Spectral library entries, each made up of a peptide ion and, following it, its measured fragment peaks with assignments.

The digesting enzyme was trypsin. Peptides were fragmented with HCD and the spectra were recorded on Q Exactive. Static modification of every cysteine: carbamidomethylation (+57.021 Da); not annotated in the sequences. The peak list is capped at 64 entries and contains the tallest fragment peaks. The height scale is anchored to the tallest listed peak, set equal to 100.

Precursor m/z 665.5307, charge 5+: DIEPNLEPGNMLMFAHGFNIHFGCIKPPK
{228.134, 8} [internal-NL]
{229.118, 30} [b2]
{243.134, 8} [internal-IE]
{244.165, 29} [y2]
{245.131, 6} [internal-ML]
{260.197, 6}
{261.124, 6}
{269.124, 31} [internal-PGN]
{280.166, 6}
{323.135, 32}
{323.207, 17} [y3-H2O]
{324.166, 9}
{325.187, 29} [internal-PNL]
{341.218, 100} [y3]
{357.177, 6} [internal-NLE]
{358.160, 11} [b3]
{365.127, 7} [internal-FGC]
{372.170, 7}
{400.165, 13} [internal-PGNM]
{408.224, 11}
{436.218, 8}
{440.213, 5}
{443.261, 6}
{454.229, 19} [internal-IEPN]
{468.226, 6}
{469.313, 7} [y4]
{496.221, 7}
{513.249, 8} [internal-PGNML]
{516.288, 6}
{542.292, 7} [y9++]
{551.290, 7} [y14+++]
{569.250, 14}
{625.063, 6}
{625.313, 6}
{629.065, 18}
{629.316, 13}
{629.374, 7}
{644.285, 6} [internal-PGNMLM]
{659.292, 7}
{667.670, 9} [y17+++]
{682.340, 25} [b6]
{743.367, 7}
{757.899, 13} [y13++]
{784.367, 6}
{787.391, 8}
{799.448, 13} [y7]
{806.068, 8} [y21+++]
{826.431, 14} [y14++]
{830.421, 6}
{832.745, 6}
{838.417, 27} [y22+++]
{861.948, 14} [y15++]
{886.943, 5}
{887.445, 11}
{915.452, 9}
{915.956, 25}
{935.484, 9} [y16++]
{935.983, 15} [y16++ iso1]
{946.518, 15} [y8]
{1001.003, 14} [y17++]
{1002.521, 6}
{1057.548, 7} [y18++]
{1083.576, 6} [y9]
{1087.018, 7}
Confidence in the match: almost certain, 99%

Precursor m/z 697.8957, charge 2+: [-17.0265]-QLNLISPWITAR
{101.071, 2} [imm(Q)]
{102.055, 1}
{110.071, 1}
{120.081, 6}
{129.066, 1}
{129.102, 3}
{130.065, 4}
{136.076, 5}
{147.113, 2}
{157.097, 2} [internal-SP-CO]
{158.092, 2} [y1-NH3]
{159.091, 4} [imm(W)]
{175.119, 8} [y1]
{183.112, 2} [internal-IS-H2O]
{185.092, 1} [internal-SP]
{187.071, 1}
{187.108, 1}
{197.128, 11} [a2]
{199.180, 2}
{200.139, 4} [internal-LN-CO]
{201.123, 5} [internal-IS]
{224.103, 1}
{225.043, 2}
{225.123, 13} [b2]
{228.134, 3} [internal-LN]
{229.129, 1} [y2-NH3]
{239.095, 2}
{246.156, 2} [y2]
{256.144, 2} [internal-PW-CO]
{284.139, 5} [internal-PW]
{294.145, 3}
{311.170, 3} [a3]
{314.207, 1} [internal-LIS]
{330.177, 1} [y3-NH3]
{339.166, 100} [b3]
{347.203, 8} [y3]
{371.172, 4} [internal-SPW]
{372.213, 2} [y6++]
{397.223, 2} [internal-PWI]
{407.228, 2}
{424.255, 20} [a4]
{452.250, 18} [b4]
{460.287, 2} [y4]
{484.255, 2} [internal-ISPW]
{520.312, 2}
{646.363, 3} [y5]
{652.364, 1} [b6]
{743.419, 19} [y6]
{800.437, 2}
{812.441, 2} [y7-H2O]
{813.427, 2} [y7-NH3]
{830.451, 50} [y7]
{943.535, 16} [y8]
Confidence in the match: almost certain, 99%

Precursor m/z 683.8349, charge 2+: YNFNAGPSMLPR
{101.071, 9}
{102.055, 8}
{104.053, 7} [imm(M)]
{110.072, 12}
{112.087, 3} [imm(R-NH3)]
{119.049, 5}
{120.081, 34} [imm(F)]
{129.102, 19}
{130.065, 5}
{130.086, 7}
{136.076, 100} [imm(Y)]
{143.118, 4}
{147.044, 4}
{147.113, 12}
{157.108, 3} [y1-H2O]
{158.092, 4} [y1-NH3]
{159.091, 5}
{159.113, 12}
{171.113, 4}
{173.128, 6}
{175.119, 16} [y1]
{181.097, 3}
{183.113, 5}
{185.092, 4} [internal-PS]
{186.087, 5} [internal-NA]
{187.107, 7}
{187.144, 4}
{197.128, 4}
{201.123, 6}
{203.102, 5}
{215.139, 4}
{216.098, 3}
{217.097, 5}
{228.134, 3}
{229.118, 3}
{231.098, 4}
{233.092, 20}
{234.124, 7} [internal-NF-CO]
{239.113, 5}
{245.091, 3}
{250.118, 7} [a2]
{255.144, 8} [y2-NH3]
{261.087, 11} [b2-NH3]
{262.118, 13} [internal-NF]
{272.171, 22} [y2]
{278.113, 40} [b2]
{333.156, 3} [internal-FNA]
{355.069, 4}
{359.028, 7}
{380.160, 3}
{385.255, 5} [y3]
{408.155, 3} [b3-NH3]
{425.181, 5} [b3]
{429.088, 4}
{444.293, 4}
{477.176, 4}
{522.198, 3} [b4-NH3]
{675.350, 5}
{700.380, 20} [y6]
{757.402, 35} [y7]
{828.439, 21} [y8]
{923.426, 3}
{942.482, 16} [y9]
{1089.551, 13} [y10]
Confidence in the match: almost certain, 99%